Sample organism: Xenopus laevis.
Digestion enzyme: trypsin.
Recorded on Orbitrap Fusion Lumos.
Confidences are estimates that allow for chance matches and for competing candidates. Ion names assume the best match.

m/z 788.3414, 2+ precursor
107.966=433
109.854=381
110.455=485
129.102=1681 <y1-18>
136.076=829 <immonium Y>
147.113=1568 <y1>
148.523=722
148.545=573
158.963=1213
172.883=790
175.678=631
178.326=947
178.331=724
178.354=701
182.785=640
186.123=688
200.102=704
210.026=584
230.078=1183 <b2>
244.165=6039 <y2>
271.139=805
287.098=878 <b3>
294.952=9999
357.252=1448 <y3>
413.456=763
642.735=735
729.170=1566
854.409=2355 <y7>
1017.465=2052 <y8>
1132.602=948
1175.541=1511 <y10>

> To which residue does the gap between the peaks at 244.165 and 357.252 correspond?
Taking the difference yields 113.087, in agreement with leucine or isoleucine (L/I), residue mass 113.084.

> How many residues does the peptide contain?
Residue count: 14.

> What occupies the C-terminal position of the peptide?
Lysine (K)

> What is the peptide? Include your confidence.
DNGNGTYSC[Carbamidomethyl]SYLPK
Estimated confidence: 99%

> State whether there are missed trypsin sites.
No site was missed.

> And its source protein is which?
Filamin-A isoform X1 (LOC108699999, A0A8J1LP05), residues 724 to 737 (other genes whose proteins hold it: 2).

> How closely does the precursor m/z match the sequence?
Calc. m/z 788.3408, error +0.7 ppm.